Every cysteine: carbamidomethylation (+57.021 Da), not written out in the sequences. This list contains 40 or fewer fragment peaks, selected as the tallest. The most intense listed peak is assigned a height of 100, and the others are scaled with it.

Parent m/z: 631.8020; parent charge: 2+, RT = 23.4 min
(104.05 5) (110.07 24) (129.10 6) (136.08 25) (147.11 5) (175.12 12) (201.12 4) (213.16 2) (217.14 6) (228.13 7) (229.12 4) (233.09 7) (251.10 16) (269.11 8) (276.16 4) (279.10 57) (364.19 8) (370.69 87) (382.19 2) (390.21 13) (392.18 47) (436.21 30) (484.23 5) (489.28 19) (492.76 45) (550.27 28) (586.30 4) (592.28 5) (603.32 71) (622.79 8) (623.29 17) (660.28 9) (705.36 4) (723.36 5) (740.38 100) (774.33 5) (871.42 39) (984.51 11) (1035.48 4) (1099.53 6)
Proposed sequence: YDLMHNVNTR
Match probability: 99%
PTMs: none
Chemical formula: C53H83N17O17S
Calculated monoisotopic mass: 1261.5874 Da
Mass error: +1.7 ppm
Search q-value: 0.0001
Protein match: Hydroxysteroid dehydrogenase-like protein 2 (PSYICH_LOCUS8619, A0A9P0GF12)
Precursor neutral mass: 1261.589 Da
Residues whose order the peaks leave open: none
Labelled peaks: 175.12 -> y1, 276.16 -> y2, 390.21 -> y3, 489.28 -> y4, 603.32 -> y5, 740.38 -> y6, 370.69 -> y6 2+, 871.42 -> y7, 436.21 -> y7 2+, 984.51 -> y8, 492.76 -> y8 2+, 1099.53 -> y9, 550.27 -> y9 2+, 279.10 -> b2, 392.18 -> b3, 660.28 -> b5, 774.33 -> b6, 586.30 -> y5-NH3, 723.36 -> y6-NH3, 251.10 -> a2, 364.19 -> a3, 622.79 -> parent-H2O 2+, 623.29 -> parent-NH3 2+, 201.12 -> internal DL-CO, 229.12 -> internal DL, 269.11 -> internal MH, 382.19 -> internal LMH, 104.05 -> Imm-M, 110.07 -> Imm-H, 136.08 -> Imm-Y

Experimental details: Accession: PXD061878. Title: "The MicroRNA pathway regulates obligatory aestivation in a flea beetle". The sample originates from Psylliodes chrysocephalus. Sample conditions: material: whole body, adult females (pool of 4). The proteins were cleaved with trypsin. The instrument was Q Exactive, and the fragmentation method was HCD.